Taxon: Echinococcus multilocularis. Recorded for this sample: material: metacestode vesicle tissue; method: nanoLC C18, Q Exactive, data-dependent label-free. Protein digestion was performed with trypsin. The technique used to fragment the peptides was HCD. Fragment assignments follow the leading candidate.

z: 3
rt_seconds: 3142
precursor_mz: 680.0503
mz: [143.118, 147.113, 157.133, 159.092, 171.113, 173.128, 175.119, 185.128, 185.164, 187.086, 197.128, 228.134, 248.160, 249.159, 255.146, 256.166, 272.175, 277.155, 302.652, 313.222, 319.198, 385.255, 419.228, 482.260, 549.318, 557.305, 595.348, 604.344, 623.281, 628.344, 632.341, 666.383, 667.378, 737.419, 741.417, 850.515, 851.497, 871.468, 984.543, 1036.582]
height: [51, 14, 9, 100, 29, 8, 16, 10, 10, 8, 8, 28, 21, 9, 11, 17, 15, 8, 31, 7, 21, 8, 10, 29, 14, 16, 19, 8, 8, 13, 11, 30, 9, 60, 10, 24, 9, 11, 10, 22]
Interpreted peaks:
* 147.11 = y1 +K
* 248.16 = y2 +T
* 319.20 = y3 +A
* 482.26 = y4 +Y
* 595.35 = y5 +L
* 666.38 = y6 +A
* 737.42 = y7 +A
* 1036.58 = y9 +WL
* 171.11 = b2 +AV
* 228.13 = b3 +G
* 632.34 = b7
* 871.47 = b10-H2O
* 984.54 = b11-H2O
* 143.12 = a2
* 604.34 = a7
* 157.13 = int. LA-CO
* 185.13 = int. LA
* 249.16 = int. YI-CO
* 256.17 = int. LAA
* 277.16 = int. YI
* 419.23 = int. AALY
* 159.09 = imm W
Best match: AVGLGAYIGSIWLAALYATK, probability 0.99
Mods: none
Calculated monoisotopic mass: 2037.1299 Da
Precursor mass error: -0.4 ppm
Protein match: Non lysosomal glucosylceramidase (EmuJ_000876700, A0A068YFZ6)
Taxon: Echinococcus multilocularis
Neutral mass: 2037.129 Da